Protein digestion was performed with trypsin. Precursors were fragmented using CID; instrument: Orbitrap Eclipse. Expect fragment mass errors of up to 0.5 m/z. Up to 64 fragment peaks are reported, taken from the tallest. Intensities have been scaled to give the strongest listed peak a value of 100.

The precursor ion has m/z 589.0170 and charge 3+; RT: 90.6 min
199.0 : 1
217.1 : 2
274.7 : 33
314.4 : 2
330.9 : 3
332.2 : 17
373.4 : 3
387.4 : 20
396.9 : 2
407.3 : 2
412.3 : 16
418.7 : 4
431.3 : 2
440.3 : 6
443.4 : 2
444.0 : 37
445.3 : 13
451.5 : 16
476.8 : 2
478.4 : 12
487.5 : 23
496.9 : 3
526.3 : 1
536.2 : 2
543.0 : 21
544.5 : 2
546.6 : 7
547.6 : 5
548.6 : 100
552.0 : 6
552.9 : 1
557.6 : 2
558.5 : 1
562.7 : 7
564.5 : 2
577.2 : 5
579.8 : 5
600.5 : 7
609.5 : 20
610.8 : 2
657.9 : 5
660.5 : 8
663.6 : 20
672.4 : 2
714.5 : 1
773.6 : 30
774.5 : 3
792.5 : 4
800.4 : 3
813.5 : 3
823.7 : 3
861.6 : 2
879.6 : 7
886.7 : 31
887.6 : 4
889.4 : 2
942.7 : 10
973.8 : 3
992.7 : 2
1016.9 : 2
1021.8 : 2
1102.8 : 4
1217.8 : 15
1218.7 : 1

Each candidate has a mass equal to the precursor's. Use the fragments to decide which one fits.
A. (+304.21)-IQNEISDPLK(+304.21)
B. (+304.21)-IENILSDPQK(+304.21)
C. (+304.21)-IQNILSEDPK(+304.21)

C, sequence (+304.21)-IQNILSEDPK(+304.21). Ion matches (b and y): 8 for A, 9 for B and 21 for C.

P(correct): 0.99
Peak assignments:
274.7,y2^2
387.4,b4^2
396.9,y4^2
440.3,y5^2
444.0,b5^2
451.5,y1
478.4,b6-18^2
487.5,b6^2
496.9,y6^2
543.0,b7-18^2
544.5,y7-18^2
546.6,b2
548.6,y2
552.0,b7^2
600.5,b8-18^2
609.5,b8^2
660.5,b3
663.6,y3
773.6,b4
792.5,y4
879.6,y5
886.7,b5
887.6,b5 13C
973.8,b6
1102.8,b7
1217.8,b8
1218.7,b8 13C